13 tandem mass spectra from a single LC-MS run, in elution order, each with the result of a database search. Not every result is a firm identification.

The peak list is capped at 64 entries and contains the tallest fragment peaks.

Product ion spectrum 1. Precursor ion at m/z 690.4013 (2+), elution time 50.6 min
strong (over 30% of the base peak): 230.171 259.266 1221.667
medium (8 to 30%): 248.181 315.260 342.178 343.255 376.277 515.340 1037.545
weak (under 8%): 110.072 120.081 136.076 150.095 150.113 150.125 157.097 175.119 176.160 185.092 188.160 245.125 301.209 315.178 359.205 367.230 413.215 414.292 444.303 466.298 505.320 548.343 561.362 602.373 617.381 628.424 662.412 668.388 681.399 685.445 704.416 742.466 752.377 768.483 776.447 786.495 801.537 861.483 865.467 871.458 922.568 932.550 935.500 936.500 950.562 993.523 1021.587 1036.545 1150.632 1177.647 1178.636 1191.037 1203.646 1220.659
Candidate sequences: {"[+229.1629]-ITAIGTYAPSR at M+1": "near certain, 99%"}
Formula: C59[13C]4H104N15[15N]O18; Bond coverage: 8 of 10; Organism: Bacillus subtilis
Marked peaks:
- 136.076: imm(Y)
- 175.119: y1
- 230.171: cleaved tag
- 245.125: y2-NH3
- 315.260: a1
- 342.178: y3-NH3
- 343.255: b1
- 359.205: y3
- 413.215: y4-NH3
- 444.303: b2
- 515.340: b3
- 628.424: b4
- 685.445: b5
- 768.483: b6-H2O
- 786.495: b6
- 935.500: y9
- 936.500: y9 M+1
- 1036.545: y10
- 1037.545: y10 M+1

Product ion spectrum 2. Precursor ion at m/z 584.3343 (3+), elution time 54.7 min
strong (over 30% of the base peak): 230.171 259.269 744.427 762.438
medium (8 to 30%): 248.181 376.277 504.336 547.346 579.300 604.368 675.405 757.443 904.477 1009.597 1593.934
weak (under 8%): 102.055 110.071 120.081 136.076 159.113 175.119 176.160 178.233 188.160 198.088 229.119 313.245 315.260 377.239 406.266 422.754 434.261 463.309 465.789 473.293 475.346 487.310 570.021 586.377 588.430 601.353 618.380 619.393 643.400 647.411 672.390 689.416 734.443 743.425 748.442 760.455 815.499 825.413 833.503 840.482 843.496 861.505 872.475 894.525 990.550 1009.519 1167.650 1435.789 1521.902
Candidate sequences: {"[+229.1629]-GFIGASVEAANQK[+229.1629] at M+1": "near certain, 99%"}
Formula: C72[13C]8H130N18[15N]2O23; Bond coverage: 11 of 12; Organism: Bacillus subtilis
Marked peaks:
- 102.055: imm(E)
- 120.081: imm(F)
- 230.171: cleaved tag
- 376.277: y1
- 406.266: a2
- 434.261: b2
- 487.310: y2-NH3
- 504.336: y2
- 547.346: b3
- 601.353: y3-NH3
- 604.368: b4
- 618.380: y3
- 647.411: a5
- 672.390: y4-NH3
- 675.405: b5
- 689.416: y4
- 734.443: a6
- 743.425: y5-NH3
- 744.427: b6-H2O
- 760.455: y5
- 762.438: b6
- 843.496: b7-H2O
- 861.505: b7
- 872.475: y6-NH3
- 990.550: b8

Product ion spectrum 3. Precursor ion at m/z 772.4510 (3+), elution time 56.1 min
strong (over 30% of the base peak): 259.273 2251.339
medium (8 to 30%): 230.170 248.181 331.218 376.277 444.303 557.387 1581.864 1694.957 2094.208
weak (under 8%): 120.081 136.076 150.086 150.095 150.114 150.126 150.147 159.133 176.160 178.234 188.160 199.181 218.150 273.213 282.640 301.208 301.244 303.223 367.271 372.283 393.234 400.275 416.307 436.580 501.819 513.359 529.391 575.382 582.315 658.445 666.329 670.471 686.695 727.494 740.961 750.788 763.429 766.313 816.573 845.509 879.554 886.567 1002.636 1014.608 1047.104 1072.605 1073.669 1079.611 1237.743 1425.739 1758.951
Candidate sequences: {"[+229.1629]-TILIGGTEYAGEM[+15.9949]K[+229.1629]K[+229.1629] at M+1": "near certain, 99%"}
Formula: C95[13C]12H179N20[15N]3O30S; Bond coverage: 8 of 14; Organism: Bacillus subtilis
Marked peaks:
- 136.076: imm(Y)
- 230.170: cleaved tag
- 303.223: a1
- 331.218: b1
- 367.271: y2++
- 376.277: y1
- 416.307: a2
- 444.303: b2
- 529.391: a3
- 557.387: b3
- 670.471: b4
- 727.494: b5
- 750.788: parent-CH4SO+++
- 816.573: y3-CH4SO
- 1002.636: y5-CH4SO
- 1014.608: b8
- 1073.669: y6-CH4SO

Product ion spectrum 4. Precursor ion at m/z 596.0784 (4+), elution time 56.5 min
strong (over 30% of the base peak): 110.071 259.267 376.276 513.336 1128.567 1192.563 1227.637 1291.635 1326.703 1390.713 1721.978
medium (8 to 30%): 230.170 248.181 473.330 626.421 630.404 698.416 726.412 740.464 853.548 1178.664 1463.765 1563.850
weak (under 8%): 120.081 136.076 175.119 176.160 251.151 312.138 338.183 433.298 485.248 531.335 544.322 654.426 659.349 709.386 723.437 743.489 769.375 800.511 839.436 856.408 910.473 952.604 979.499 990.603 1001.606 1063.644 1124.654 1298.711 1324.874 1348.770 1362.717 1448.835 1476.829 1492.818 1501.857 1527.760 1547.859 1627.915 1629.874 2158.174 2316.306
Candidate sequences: {"[+229.1629]-ARPGDM[+15.9949]GFDVVHLNLHK[+229.1629] at M+1": "near certain, 99%"}
Formula: C100[13C]8H172N28[15N]2O28S; Bond coverage: 9 of 16; Organism: Bacillus subtilis
Marked peaks:
- 110.071: imm(H)
- 120.081: imm(F)
- 230.170: cleaved tag
- 376.276: y1
- 513.336: y2
- 626.421: y3
- 698.416: a5
- 709.386: b5-NH3
- 723.437: y4-NH3
- 726.412: b5
- 740.464: y4
- 853.548: y5
- 990.603: y6
- 1128.567: b9-CH4SO
- 1192.563: b9
- 1227.637: b10-CH4SO
- 1291.635: b10
- 1326.703: b11-CH4SO
- 1390.713: b11
- 1463.765: b12-CH4SO
- 1527.760: b12

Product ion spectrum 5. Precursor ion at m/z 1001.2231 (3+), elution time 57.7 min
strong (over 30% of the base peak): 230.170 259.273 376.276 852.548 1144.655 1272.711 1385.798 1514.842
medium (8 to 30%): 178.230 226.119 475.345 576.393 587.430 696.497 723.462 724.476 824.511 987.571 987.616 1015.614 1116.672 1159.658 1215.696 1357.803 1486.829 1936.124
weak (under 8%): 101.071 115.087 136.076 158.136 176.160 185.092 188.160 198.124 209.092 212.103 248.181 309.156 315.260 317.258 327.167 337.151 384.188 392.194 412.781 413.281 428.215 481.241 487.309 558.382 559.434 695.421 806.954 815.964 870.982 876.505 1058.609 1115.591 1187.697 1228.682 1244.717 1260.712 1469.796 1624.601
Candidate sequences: {"[+229.1629]-K[+229.1629]HQYEAGLEPQTTAYTFTVK[+229.1629] at M+2": "very likely, 95%"}
Formula: C129[13C]12H218N29[15N]3O39; Bond coverage: 17 of 19; Organism: Bacillus subtilis
Marked peaks:
- 101.071: imm(Q)
- 136.076: imm(Y)
- 198.124: internal-PQ-CO
- 226.119: internal-PQ
- 230.170: cleaved tag
- 309.156: internal-PQT-H2O
- 327.167: internal-PQT
- 376.276: y1
- 428.215: internal-PQTT
- 475.345: y2
- 558.382: y3-H2O
- 559.434: a1
- 576.393: y3
- 587.430: b1
- 696.497: a2
- 723.462: y4
- 824.511: y5
- 852.548: b3
- 987.571: y6
- 987.616: a4
- 1015.614: b4
- 1058.609: y7
- 1144.655: b5
- 1159.658: y8
- 1187.697: a6
- 1215.696: b6
- 1244.717: a7
- 1260.712: y9
- 1272.711: b7
- 1357.803: a8
- 1385.798: b8
- 1514.842: b9

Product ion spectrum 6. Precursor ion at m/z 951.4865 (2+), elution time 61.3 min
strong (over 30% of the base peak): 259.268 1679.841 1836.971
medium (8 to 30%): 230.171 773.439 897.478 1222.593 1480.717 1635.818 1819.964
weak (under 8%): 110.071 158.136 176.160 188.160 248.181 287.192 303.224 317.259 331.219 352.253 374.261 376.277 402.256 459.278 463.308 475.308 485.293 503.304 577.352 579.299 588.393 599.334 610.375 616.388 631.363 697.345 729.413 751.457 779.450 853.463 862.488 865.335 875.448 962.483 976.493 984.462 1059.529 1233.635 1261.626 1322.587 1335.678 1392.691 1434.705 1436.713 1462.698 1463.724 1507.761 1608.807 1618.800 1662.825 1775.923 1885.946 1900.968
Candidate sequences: {"[+229.1629]-TATIYM[+15.9949]TFENSK[+229.1629], carrying a sodium ion in place of a proton (+21.982 Da) at an undetermined site": "toss-up, 40%"}
Marked peaks:
- 230.171: cleaved tag
- 303.224: a1
- 331.219: b1
- 374.261: a2
- 376.277: y1
- 402.256: b2
- 463.308: y2
- 475.308: a3
- 485.293: b3-H2O
- 503.304: b3
- 577.352: y3
- 588.393: a4
- 616.388: b4
- 751.457: a5
- 779.450: b5
- 862.488: b6-CH4SO
- 875.448: y5
- 976.493: y6
- 1059.529: y7-CH4SO
- 1222.593: y8-CH4SO
- 1261.626: b9-CH4SO
- 1335.678: y9-CH4SO
- 1462.698: b11-CH4SO
- 1507.761: y11-CH4SO

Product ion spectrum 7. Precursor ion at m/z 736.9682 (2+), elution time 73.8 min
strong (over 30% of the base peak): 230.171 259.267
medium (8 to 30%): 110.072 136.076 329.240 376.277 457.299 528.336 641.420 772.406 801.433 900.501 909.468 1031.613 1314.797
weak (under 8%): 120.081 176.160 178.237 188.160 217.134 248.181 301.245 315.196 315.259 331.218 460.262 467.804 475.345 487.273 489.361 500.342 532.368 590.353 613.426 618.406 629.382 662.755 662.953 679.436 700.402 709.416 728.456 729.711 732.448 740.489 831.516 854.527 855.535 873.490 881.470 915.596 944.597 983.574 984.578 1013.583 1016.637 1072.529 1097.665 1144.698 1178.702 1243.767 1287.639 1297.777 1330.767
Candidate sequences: {"[+229.1629]-VQAIVNELK[+229.1629] at M+1": "near certain, 99%"}
Formula: C61[13C]8H120N14[15N]2O18; Bond coverage: 8 of 8; Organism: Bacillus subtilis
Marked peaks:
- 230.171: cleaved tag
- 301.245: a1
- 329.240: b1
- 376.277: y1
- 457.299: b2
- 489.361: y2
- 500.342: a3
- 528.336: b3
- 613.426: a4
- 618.406: y3
- 641.420: b4
- 732.448: y4
- 740.489: b5
- 831.516: y5
- 854.527: b6
- 855.535: b6 M+1
- 944.597: y6
- 983.574: b7
- 984.578: b7 M+1

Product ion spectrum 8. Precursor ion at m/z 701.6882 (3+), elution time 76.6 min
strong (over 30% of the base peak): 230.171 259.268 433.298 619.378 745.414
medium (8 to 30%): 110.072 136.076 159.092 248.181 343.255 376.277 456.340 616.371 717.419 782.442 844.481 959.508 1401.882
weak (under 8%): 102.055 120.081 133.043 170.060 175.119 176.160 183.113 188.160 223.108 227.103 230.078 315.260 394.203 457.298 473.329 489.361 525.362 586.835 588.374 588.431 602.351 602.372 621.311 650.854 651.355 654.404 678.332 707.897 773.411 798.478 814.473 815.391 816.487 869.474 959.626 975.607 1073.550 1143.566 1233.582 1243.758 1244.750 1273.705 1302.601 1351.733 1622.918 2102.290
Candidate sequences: {"[+229.1629]-ILC[+57.0215]EVN[+0.9840]NC[+57.0215]SYWGK[+229.1629] at M+1": "very likely, 90%"}
Formula: C87[13C]8H146N20[15N]2O27S2; Bond coverage: 12 of 12; Organism: Bacillus subtilis
Marked peaks:
- 102.055: imm(E)
- 133.043: imm(C(cam))
- 136.076: imm(Y)
- 159.092: imm(W)
- 230.078: internal-N[+0.9840]N
- 230.171: cleaved tag
- 315.260: a1
- 343.255: b1
- 376.277: y1
- 433.298: y2
- 456.340: b2
- 588.374: a3
- 602.351: y3-NH3
- 616.371: b3
- 619.378: y3
- 717.419: a4
- 745.414: b4
- 782.442: y4
- 816.487: a5
- 844.481: b5
- 869.474: y5
- 959.508: b6
- 1073.550: b7
- 1233.582: b8
- 1302.601: b9-H2O

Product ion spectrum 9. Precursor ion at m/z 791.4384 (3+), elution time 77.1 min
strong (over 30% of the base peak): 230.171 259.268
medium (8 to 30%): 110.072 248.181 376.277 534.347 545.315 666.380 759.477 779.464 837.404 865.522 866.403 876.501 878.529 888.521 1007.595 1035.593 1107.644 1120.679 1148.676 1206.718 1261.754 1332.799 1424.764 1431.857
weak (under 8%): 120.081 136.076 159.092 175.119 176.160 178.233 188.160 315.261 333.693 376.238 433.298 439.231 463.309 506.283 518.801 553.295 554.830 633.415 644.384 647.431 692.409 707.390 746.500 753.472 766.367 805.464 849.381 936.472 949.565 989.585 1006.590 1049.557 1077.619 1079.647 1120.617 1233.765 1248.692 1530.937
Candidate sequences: {"[+229.1629]-K[+229.1629]YDIEVWIPSQDTYR at M+1": "toss-up, 55%"}
Marked peaks:
- 136.076: imm(Y)
- 159.092: imm(W)
- 175.119: y1
- 230.171: cleaved tag
- 439.231: y3
- 849.381: y7-NH3
- 865.522: b3
- 866.403: y7
- 1079.647: a5
- 1107.644: b5
- 1206.718: b6

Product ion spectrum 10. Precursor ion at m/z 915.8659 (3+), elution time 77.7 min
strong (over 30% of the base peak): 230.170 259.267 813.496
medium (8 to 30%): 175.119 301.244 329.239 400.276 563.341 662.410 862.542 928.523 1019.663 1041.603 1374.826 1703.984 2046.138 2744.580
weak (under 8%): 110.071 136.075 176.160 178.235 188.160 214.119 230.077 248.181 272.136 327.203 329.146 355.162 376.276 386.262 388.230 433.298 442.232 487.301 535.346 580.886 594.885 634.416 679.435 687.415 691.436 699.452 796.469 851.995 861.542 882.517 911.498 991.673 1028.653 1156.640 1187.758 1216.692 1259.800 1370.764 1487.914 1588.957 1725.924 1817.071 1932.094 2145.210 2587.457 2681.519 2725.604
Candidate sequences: {"[+229.1629]-VAYVK[+229.1629]PAADLTDLN[+0.9840]NVIVVNR at M+2": "very likely, 90%"}
Formula: C118[13C]8H209N29[15N]2O36; Bond coverage: 15 of 20; Organism: Bacillus subtilis
Marked peaks:
- 136.075: imm(Y)
- 175.119: y1
- 230.170: cleaved tag
- 272.136: y2-NH3
- 301.244: a1
- 327.203: internal-NVI
- 329.146: internal-N[+0.9840]NV
- 329.239: b1
- 355.162: internal-PAAD
- 388.230: y3
- 400.276: b2
- 442.232: internal-LN[+0.9840]NV
- 487.301: y4
- 535.346: a3
- 563.341: b3
- 634.416: a4
- 662.410: b4
- 687.415: b9++
- 691.436: internal-AYVK[+229.1629]
- 699.452: y6
- 796.469: y7-NH3
- 813.496: y7
- 851.995: b12++
- 911.498: y8-NH3
- 928.523: y8
- 991.673: a5
- 1019.663: b5
- 1041.603: y9
- 1156.640: y10
- 1187.758: b7
- 1370.764: y12

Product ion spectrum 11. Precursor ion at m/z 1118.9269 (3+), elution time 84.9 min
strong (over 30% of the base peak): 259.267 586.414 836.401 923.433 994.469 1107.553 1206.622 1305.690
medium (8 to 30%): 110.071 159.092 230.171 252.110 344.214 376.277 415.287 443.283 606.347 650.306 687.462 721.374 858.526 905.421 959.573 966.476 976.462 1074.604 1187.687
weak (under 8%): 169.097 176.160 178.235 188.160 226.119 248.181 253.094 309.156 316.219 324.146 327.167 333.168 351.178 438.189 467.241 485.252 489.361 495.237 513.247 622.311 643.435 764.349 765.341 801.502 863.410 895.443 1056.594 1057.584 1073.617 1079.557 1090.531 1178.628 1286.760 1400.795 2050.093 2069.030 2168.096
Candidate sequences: {"[+229.1629]-NVYDDSAIVVPAGTWHNVIN[+0.9840]TGNTPLK[+229.1629]": "near certain, 99%"}
Formula: C145[13C]8H238N36[15N]2O46; Precursor mass error: -2.2 ppm; Bond coverage: 21 of 26; Organism: Bacillus subtilis
Marked peaks:
- 110.071: imm(H)
- 159.092: imm(W)
- 169.097: internal-PA
- 226.119: internal-PAG
- 230.171: cleaved tag
- 252.110: internal-HN
- 316.219: a1
- 324.146: internal-WH
- 327.167: internal-PAGT
- 344.214: b1
- 351.178: internal-HNV
- 376.277: y1
- 415.287: a2
- 438.189: internal-WHN
- 443.283: b2
- 489.361: y2
- 513.247: internal-PAGTW
- 586.414: y3
- 606.347: b3
- 650.306: internal-PAGTWH
- 687.462: y4
- 721.374: b4
- 801.502: y5
- 836.401: b5
- 858.526: y6
- 895.443: a6
- 905.421: b6-H2O
- 923.433: b6
- 959.573: y7
- 966.476: a7
- 976.462: b7-H2O
- 994.469: b7
- 1056.594: y8-H2O
- 1057.584: y8-NH3
- 1074.604: y8
- 1079.557: a8
- 1090.531: b8-NH3
- 1107.553: b8
- 1178.628: a9
- 1187.687: y9
- 1206.622: b9
- 1286.760: y10
- 1305.690: b10
- 1400.795: y11
- 2050.093: y17
- 2069.030: b17
- 2168.096: b18

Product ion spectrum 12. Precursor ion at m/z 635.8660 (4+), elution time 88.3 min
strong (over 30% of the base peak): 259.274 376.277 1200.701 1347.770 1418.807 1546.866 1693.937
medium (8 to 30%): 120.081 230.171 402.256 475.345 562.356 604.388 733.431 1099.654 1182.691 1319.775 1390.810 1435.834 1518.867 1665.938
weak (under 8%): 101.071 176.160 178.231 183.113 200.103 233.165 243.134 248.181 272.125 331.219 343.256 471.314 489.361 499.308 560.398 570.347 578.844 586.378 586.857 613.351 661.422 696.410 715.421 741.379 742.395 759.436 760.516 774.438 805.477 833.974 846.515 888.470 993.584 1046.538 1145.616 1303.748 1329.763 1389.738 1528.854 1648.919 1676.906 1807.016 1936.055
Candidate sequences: {"[+229.1629]-TAPAGDK[+229.1629]TFAQFLEEVK[+229.1629] at M+1": "near certain, 99%"}
Formula: C108[13C]12H190N23[15N]3O33; Bond coverage: 15 of 16; Organism: Bacillus subtilis
Marked peaks:
- 101.071: imm(Q)
- 120.081: imm(F)
- 200.103: internal-AQ
- 230.171: cleaved tag
- 243.134: internal-LE
- 331.219: b1
- 376.277: y1
- 402.256: b2
- 471.314: a3
- 475.345: y2
- 499.308: b3
- 570.347: b4
- 586.378: y3-H2O
- 604.388: y3
- 715.421: y4-H2O
- 733.431: y4
- 742.395: b6
- 846.515: y5
- 993.584: y6
- 1099.654: b7
- 1182.691: b8-H2O
- 1200.701: b8
- 1319.775: a9
- 1329.763: b9-H2O
- 1347.770: b9
- 1390.810: a10
- 1418.807: b10
- 1518.867: a11
- 1528.854: b11-H2O
- 1546.866: b11
- 1665.938: a12
- 1676.906: b12-NH3
- 1693.937: b12
- 1807.016: b13
- 1936.055: b14

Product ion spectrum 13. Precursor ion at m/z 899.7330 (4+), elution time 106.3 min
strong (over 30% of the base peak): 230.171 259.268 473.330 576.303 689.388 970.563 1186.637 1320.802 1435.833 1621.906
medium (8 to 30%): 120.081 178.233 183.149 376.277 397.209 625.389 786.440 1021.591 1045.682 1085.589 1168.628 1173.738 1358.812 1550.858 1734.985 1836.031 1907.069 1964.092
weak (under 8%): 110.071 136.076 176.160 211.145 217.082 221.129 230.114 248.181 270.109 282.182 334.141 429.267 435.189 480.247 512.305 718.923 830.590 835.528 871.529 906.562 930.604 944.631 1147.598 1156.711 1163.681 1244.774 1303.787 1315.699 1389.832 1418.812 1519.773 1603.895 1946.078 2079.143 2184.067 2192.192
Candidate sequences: {"[+229.1629]-AQM[+15.9949]LPLADTFADIGATIADN[+0.9840]FQTNK[+229.1629]PK[+229.1629]": "near certain, 98%"}
Formula: C152[13C]12H262N35[15N]3O49S; Precursor mass error: -5.1 ppm; Bond coverage: 23 of 26; Organism: Bacillus subtilis
Marked peaks:
- 120.081: imm(F)
- 183.149: internal-LP-CO
- 211.145: internal-LP
- 217.082: internal-DT
- 230.114: internal-QT
- 230.171: cleaved tag
- 282.182: internal-PLA
- 334.141: internal-FAD
- 376.277: y1
- 397.209: internal-PLAD
- 429.267: b2
- 435.189: internal-ADTF
- 473.330: y2
- 512.305: b3-CH4SO
- 576.303: b3
- 625.389: b4-CH4SO
- 689.388: b4
- 786.440: b5
- 830.590: y3
- 835.528: b6-CH4SO
- 906.562: b7-CH4SO
- 944.631: y4
- 970.563: b7
- 1021.591: b8-CH4SO
- 1045.682: y5
- 1085.589: b8
- 1156.711: y6-NH3
- 1168.628: b9-H2O
- 1173.738: y6
- 1186.637: b9
- 1303.787: y7-NH3
- 1315.699: b10-H2O
- 1320.802: y7
- 1418.812: y8-NH3
- 1435.833: y8
- 1519.773: b12
- 1550.858: y9
- 1603.895: y10-H2O
- 1621.906: y10
- 1734.985: y11
- 1836.031: y12
- 1907.069: y13
- 1946.078: y14-H2O
- 1964.092: y14
- 2192.192: y16

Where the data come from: Sample organism: Bacillus subtilis PY79. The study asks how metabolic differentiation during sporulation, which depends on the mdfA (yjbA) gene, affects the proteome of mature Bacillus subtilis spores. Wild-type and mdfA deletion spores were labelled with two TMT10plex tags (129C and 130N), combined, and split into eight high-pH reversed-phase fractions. The sample: strain: PY79; material: mature spores; extract: high pH reversed-phase peptide fraction; fraction: 5. Protease: trypsin. The data come from Orbitrap Fusion.